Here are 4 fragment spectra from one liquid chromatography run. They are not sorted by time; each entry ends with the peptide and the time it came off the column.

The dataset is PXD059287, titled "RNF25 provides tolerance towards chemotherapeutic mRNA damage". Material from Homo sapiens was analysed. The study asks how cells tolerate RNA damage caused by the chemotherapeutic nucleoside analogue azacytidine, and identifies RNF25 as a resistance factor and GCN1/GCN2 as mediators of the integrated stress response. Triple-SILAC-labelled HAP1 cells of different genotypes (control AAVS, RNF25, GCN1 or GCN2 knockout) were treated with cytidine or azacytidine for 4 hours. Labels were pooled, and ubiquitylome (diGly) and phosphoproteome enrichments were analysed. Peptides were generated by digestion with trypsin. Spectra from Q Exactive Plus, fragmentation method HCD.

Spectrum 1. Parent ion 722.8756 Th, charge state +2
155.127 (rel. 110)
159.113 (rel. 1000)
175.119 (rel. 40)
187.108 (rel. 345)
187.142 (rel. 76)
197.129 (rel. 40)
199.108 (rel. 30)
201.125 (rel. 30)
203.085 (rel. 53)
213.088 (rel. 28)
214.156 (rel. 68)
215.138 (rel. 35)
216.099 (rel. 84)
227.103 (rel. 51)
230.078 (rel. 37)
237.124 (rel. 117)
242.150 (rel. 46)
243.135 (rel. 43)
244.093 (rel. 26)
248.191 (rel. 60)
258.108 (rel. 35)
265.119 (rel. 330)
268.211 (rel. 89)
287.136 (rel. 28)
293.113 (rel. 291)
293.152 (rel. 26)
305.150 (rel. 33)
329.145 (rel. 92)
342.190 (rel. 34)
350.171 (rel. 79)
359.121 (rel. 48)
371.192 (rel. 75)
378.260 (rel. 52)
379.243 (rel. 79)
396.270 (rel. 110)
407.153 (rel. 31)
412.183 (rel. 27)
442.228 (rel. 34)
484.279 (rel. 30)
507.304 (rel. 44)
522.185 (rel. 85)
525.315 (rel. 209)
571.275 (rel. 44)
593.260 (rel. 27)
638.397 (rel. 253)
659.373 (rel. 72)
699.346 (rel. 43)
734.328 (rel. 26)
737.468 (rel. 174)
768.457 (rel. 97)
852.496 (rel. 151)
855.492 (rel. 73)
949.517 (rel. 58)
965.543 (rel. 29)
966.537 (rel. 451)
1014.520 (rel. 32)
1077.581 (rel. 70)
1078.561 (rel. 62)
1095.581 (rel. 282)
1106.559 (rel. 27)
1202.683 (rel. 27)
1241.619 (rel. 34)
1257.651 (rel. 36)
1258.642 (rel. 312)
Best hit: SVYENDVLEQLK(+8) (confident)
Labelled peaks:
155.127 (rel. 110) y1
159.113 (rel. 1000) a2
175.119 (rel. 40) ?
187.108 (rel. 345) b2
187.142 (rel. 76) ?
197.129 (rel. 40) ?
199.108 (rel. 30) ?
201.125 (rel. 30) ?
203.085 (rel. 53) ?
213.088 (rel. 28) ?
214.156 (rel. 68) int QL-CO
215.138 (rel. 35) int LE-CO
216.099 (rel. 84) int EN-CO
227.103 (rel. 51) ?
230.078 (rel. 37) int ND
237.124 (rel. 117) ?
242.150 (rel. 46) int QL
243.135 (rel. 43) int LE
244.093 (rel. 26) int EN
248.191 (rel. 60) ?
258.108 (rel. 35) int EQ
265.119 (rel. 330) int YE-CO
268.211 (rel. 89) y2
287.136 (rel. 28) ?
293.113 (rel. 291) int YE
293.152 (rel. 26) ?
305.150 (rel. 33) ?
329.145 (rel. 92) int NDV
342.190 (rel. 34) ?
350.171 (rel. 79) b3
359.121 (rel. 48) int END
371.192 (rel. 75) int LEQ
378.260 (rel. 52) y3-H2O
379.243 (rel. 79) y3-NH3
396.270 (rel. 110) y3
407.153 (rel. 31) ?
412.183 (rel. 27) ?
442.228 (rel. 34) int NDVL
484.279 (rel. 30) int LEQL
507.304 (rel. 44) y4-H2O
522.185 (rel. 85) int YEND
525.315 (rel. 209) y4
571.275 (rel. 44) ?
593.260 (rel. 27) b5
638.397 (rel. 253) y5
659.373 (rel. 72) ?
699.346 (rel. 43) ?
734.328 (rel. 26) ?
737.468 (rel. 174) y6
768.457 (rel. 97) ?
852.496 (rel. 151) y7
855.492 (rel. 73) ?
949.517 (rel. 58) y8-NH3
965.543 (rel. 29) ?
966.537 (rel. 451) y8
1014.520 (rel. 32) ?
1077.581 (rel. 70) ?
1078.561 (rel. 62) y9-NH3
1095.581 (rel. 282) y9
1106.559 (rel. 27) ?
1202.683 (rel. 27) ?
1241.619 (rel. 34) y10-NH3
1257.651 (rel. 36) ?
1258.642 (rel. 312) y10
Recorded at 56.3 min

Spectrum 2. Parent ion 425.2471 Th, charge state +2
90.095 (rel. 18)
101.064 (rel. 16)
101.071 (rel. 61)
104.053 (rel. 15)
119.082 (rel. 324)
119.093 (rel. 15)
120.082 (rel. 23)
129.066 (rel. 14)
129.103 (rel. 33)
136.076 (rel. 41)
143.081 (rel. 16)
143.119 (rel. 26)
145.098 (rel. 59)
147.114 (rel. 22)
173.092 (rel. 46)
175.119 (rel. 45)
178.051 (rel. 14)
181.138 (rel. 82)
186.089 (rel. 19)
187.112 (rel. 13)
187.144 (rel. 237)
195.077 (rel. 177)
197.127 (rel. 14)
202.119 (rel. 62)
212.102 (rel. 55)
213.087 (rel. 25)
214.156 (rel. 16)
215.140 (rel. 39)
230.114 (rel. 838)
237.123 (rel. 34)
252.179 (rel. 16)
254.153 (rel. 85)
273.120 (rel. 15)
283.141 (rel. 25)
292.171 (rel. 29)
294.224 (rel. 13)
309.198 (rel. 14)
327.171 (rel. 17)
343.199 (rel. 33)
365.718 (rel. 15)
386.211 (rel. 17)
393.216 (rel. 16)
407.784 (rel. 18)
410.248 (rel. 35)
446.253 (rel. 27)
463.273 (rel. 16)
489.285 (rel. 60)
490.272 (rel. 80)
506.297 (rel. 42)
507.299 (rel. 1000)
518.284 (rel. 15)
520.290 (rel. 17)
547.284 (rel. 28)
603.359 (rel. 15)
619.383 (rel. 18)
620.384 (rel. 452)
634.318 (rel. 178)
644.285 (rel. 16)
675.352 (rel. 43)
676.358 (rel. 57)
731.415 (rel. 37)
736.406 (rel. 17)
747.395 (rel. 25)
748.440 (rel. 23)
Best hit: TQIPTQR(+6) (confident)
Labelled peaks:
90.095 (rel. 18) ?
101.064 (rel. 16) ?
101.071 (rel. 61) immonium Q
104.053 (rel. 15) ?
119.082 (rel. 324) ?
119.093 (rel. 15) ?
120.082 (rel. 23) ?
129.066 (rel. 14) ?
129.103 (rel. 33) ?
136.076 (rel. 41) ?
143.081 (rel. 16) ?
143.119 (rel. 26) ?
145.098 (rel. 59) ?
147.114 (rel. 22) ?
173.092 (rel. 46) ?
175.119 (rel. 45) ?
178.051 (rel. 14) ?
181.138 (rel. 82) y1
186.089 (rel. 19) ?
187.112 (rel. 13) ?
187.144 (rel. 237) ?
195.077 (rel. 177) ?
197.127 (rel. 14) ?
202.119 (rel. 62) a2
212.102 (rel. 55) b2-H2O
213.087 (rel. 25) b2-NH3
214.156 (rel. 16) ?
215.140 (rel. 39) ?
230.114 (rel. 838) b2
237.123 (rel. 34) ?
252.179 (rel. 16) ?
254.153 (rel. 85) y4++
273.120 (rel. 15) ?
283.141 (rel. 25) ?
292.171 (rel. 29) y2-NH3
294.224 (rel. 13) ?
309.198 (rel. 14) y2
327.171 (rel. 17) ?
343.199 (rel. 33) b3
365.718 (rel. 15) y6-H2O++
386.211 (rel. 17) ?
393.216 (rel. 16) y3-NH3
407.784 (rel. 18) ?
410.248 (rel. 35) y3
446.253 (rel. 27) ?
463.273 (rel. 16) ?
489.285 (rel. 60) y4-H2O
490.272 (rel. 80) y4-NH3
506.297 (rel. 42) ?
507.299 (rel. 1000) y4
518.284 (rel. 15) ?
520.290 (rel. 17) ?
547.284 (rel. 28) ?
603.359 (rel. 15) y5-NH3
619.383 (rel. 18) ?
620.384 (rel. 452) y5
634.318 (rel. 178) ?
644.285 (rel. 16) ?
675.352 (rel. 43) ?
676.358 (rel. 57) ?
731.415 (rel. 37) y6-NH3
736.406 (rel. 17) ?
747.395 (rel. 25) ?
748.440 (rel. 23) y6
Recorded at 22.1 min

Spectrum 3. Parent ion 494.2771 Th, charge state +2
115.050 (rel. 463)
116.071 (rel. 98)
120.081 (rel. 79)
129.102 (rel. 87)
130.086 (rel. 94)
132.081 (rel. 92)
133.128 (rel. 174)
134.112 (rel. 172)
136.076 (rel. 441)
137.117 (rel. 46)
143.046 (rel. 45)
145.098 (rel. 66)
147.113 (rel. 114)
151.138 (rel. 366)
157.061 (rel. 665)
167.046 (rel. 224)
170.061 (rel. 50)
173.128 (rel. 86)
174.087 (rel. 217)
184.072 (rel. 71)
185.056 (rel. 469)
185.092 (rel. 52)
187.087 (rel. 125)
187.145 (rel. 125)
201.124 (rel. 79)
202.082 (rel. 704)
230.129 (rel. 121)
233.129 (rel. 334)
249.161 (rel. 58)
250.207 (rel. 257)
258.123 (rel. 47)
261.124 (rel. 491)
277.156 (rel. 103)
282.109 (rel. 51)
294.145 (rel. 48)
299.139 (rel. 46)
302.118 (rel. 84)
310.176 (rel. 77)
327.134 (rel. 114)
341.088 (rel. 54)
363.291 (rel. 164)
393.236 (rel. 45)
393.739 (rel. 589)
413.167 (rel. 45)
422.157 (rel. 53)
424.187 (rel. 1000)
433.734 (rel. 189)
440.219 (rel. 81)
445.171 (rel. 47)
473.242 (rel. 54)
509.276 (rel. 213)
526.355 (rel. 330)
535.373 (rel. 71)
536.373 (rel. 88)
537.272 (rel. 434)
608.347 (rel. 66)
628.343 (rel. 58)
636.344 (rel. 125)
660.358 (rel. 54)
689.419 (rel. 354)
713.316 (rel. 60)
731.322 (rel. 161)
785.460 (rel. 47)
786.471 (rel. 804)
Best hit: SNPYYIVK(+4) (confident)
Labelled peaks:
115.050 (rel. 463) ?
116.071 (rel. 98) ?
120.081 (rel. 79) ?
129.102 (rel. 87) ?
130.086 (rel. 94) ?
132.081 (rel. 92) ?
133.128 (rel. 174) y1-H2O
134.112 (rel. 172) y1-NH3
136.076 (rel. 441) immonium Y
137.117 (rel. 46) ?
143.046 (rel. 45) ?
145.098 (rel. 66) ?
147.113 (rel. 114) ?
151.138 (rel. 366) y1
157.061 (rel. 665) ?
167.046 (rel. 224) ?
170.061 (rel. 50) ?
173.128 (rel. 86) ?
174.087 (rel. 217) a2
184.072 (rel. 71) b2-H2O
185.056 (rel. 469) b2-NH3
185.092 (rel. 52) ?
187.087 (rel. 125) ?
187.145 (rel. 125) ?
201.124 (rel. 79) ?
202.082 (rel. 704) b2
230.129 (rel. 121) ?
233.129 (rel. 334) int PY-CO
249.161 (rel. 58) int YI-CO
250.207 (rel. 257) y2
258.123 (rel. 47) ?
261.124 (rel. 491) int PY
277.156 (rel. 103) int YI
282.109 (rel. 51) b3-NH3
294.145 (rel. 48) ?
299.139 (rel. 46) b3
302.118 (rel. 84) ?
310.176 (rel. 77) ?
327.134 (rel. 114) int YY
341.088 (rel. 54) ?
363.291 (rel. 164) y3
393.236 (rel. 45) ?
393.739 (rel. 589) y6++
413.167 (rel. 45) ?
422.157 (rel. 53) ?
424.187 (rel. 1000) int PYY
433.734 (rel. 189) ?
440.219 (rel. 81) int YYI
445.171 (rel. 47) b4-NH3
473.242 (rel. 54) ?
509.276 (rel. 213) ?
526.355 (rel. 330) y4
535.373 (rel. 71) ?
536.373 (rel. 88) ?
537.272 (rel. 434) int PYYI
608.347 (rel. 66) ?
628.343 (rel. 58) ?
636.344 (rel. 125) int PYYIV
660.358 (rel. 54) ?
689.419 (rel. 354) y5
713.316 (rel. 60) ?
731.322 (rel. 161) ?
785.460 (rel. 47) ?
786.471 (rel. 804) y6
Recorded at 39.5 min

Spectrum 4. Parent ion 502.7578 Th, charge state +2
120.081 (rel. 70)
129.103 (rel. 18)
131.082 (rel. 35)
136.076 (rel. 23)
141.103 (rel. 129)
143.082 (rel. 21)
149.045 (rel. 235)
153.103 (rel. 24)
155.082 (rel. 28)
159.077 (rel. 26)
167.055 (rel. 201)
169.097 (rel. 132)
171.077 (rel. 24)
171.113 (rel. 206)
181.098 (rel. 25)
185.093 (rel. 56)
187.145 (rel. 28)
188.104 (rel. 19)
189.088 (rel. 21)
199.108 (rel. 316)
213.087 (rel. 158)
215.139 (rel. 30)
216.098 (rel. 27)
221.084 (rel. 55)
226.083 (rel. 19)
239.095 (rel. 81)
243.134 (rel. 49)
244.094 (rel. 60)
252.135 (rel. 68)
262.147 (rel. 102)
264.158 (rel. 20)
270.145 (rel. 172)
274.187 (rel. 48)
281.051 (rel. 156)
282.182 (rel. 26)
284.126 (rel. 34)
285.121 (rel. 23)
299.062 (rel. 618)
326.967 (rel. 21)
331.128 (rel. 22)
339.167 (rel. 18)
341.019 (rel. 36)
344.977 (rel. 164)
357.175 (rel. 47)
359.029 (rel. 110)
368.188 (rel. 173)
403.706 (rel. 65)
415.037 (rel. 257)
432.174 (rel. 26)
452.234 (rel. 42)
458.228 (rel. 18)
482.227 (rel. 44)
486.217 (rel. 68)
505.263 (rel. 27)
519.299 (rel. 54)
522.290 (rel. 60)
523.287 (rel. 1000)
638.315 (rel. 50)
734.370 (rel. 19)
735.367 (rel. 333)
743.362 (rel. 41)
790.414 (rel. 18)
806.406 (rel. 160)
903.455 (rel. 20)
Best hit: TPAPDPGSPR(+10) (confident)
Labelled peaks:
120.081 (rel. 70) ?
129.103 (rel. 18) ?
131.082 (rel. 35) ?
136.076 (rel. 23) ?
141.103 (rel. 129) int PA-CO
143.082 (rel. 21) ?
149.045 (rel. 235) ?
153.103 (rel. 24) ?
155.082 (rel. 28) int PG
159.077 (rel. 26) ?
167.055 (rel. 201) ?
169.097 (rel. 132) int PA
171.077 (rel. 24) ?
171.113 (rel. 206) a2
181.098 (rel. 25) b2-H2O
185.093 (rel. 56) int SP
187.145 (rel. 28) ?
188.104 (rel. 19) ?
189.088 (rel. 21) ?
199.108 (rel. 316) b2
213.087 (rel. 158) int PD
215.139 (rel. 30) ?
216.098 (rel. 27) ?
221.084 (rel. 55) ?
226.083 (rel. 19) ?
239.095 (rel. 81) ?
243.134 (rel. 49) ?
244.094 (rel. 60) ?
252.135 (rel. 68) b3-H2O
262.147 (rel. 102) y5++
264.158 (rel. 20) ?
270.145 (rel. 172) b3
274.187 (rel. 48) ?
281.051 (rel. 156) ?
282.182 (rel. 26) y2
284.126 (rel. 34) int APD
285.121 (rel. 23) ?
299.062 (rel. 618) ?
326.967 (rel. 21) ?
331.128 (rel. 22) ?
339.167 (rel. 18) int PGSP
341.019 (rel. 36) ?
344.977 (rel. 164) ?
357.175 (rel. 47) ?
359.029 (rel. 110) ?
368.188 (rel. 173) y7++
403.706 (rel. 65) y8++
415.037 (rel. 257) ?
432.174 (rel. 26) ?
452.234 (rel. 42) y9++
458.228 (rel. 18) ?
482.227 (rel. 44) b5
486.217 (rel. 68) ?
505.263 (rel. 27) ?
519.299 (rel. 54) ?
522.290 (rel. 60) ?
523.287 (rel. 1000) y5
638.315 (rel. 50) y6
734.370 (rel. 19) ?
735.367 (rel. 333) y7
743.362 (rel. 41) ?
790.414 (rel. 18) ?
806.406 (rel. 160) y8
903.455 (rel. 20) y9
Recorded at 21.7 min